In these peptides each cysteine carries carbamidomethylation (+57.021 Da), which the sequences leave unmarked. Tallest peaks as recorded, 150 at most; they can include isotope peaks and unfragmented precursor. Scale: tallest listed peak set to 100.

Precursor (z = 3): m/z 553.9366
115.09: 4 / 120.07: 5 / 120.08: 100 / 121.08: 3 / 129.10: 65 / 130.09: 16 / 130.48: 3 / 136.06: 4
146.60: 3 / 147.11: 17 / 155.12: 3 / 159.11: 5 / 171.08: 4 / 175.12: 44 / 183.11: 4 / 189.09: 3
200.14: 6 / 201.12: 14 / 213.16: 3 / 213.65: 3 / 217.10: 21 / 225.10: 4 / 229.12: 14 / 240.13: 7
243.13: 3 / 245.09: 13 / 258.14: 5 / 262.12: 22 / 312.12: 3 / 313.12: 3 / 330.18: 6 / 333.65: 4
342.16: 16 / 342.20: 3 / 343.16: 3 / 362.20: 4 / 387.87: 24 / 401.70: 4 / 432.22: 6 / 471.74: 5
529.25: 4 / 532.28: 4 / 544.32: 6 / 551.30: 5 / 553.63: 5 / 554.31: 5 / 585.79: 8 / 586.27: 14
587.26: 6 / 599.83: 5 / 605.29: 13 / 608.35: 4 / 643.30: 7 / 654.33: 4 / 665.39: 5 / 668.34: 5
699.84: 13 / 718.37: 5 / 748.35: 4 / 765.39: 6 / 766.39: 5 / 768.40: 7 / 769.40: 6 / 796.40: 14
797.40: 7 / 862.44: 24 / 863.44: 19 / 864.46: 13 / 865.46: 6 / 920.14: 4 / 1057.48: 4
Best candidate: FNIDLDSHLNESQK (99%)
PTMs: none; Formula: C71H110N20O26; Calculated monoisotopic mass: 1658.7900 Da; Precursor mass error: -1.2 ppm; Share of listed intensity explained: 44%; Backbone bonds with an ion: 9 of 13; Precursor neutral mass: 1658.788 Da; Stretches of unproven order: F1-N2, S7-H8, N10-E11, S12-Q13
Annotated peaks: y_1 +K at 147.11, y_3 +SQ at 362.20, y_5 +NE at 605.29, y_6 +L at 718.37, y_8++ +SH at 471.74, y_9 +D at 1057.48, y_9++ at 529.25, y_10++ +L at 585.79, y_11++ +D at 643.30, y_12++ +I at 699.84, b_2 +FN at 262.12, y_1-H2O at 129.10, y_1-NH3 at 130.09, y_2-NH3 at 258.14, b_2-NH3 at 245.09, b_13-H2O++ at 748.35, int(IDL) at 342.20, int(NID) at 343.16, immonium F at 120.08, immonium F iso1 at 121.08

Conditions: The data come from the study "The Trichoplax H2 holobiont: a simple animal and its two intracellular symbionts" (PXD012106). Species of origin: Trichoplax sp. H2. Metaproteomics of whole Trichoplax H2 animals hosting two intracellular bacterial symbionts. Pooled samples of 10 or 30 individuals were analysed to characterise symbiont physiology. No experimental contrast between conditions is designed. Sample details: material: whole animals. Digestion: trypsin. Fragmentation: HCD; instrument: Q Exactive.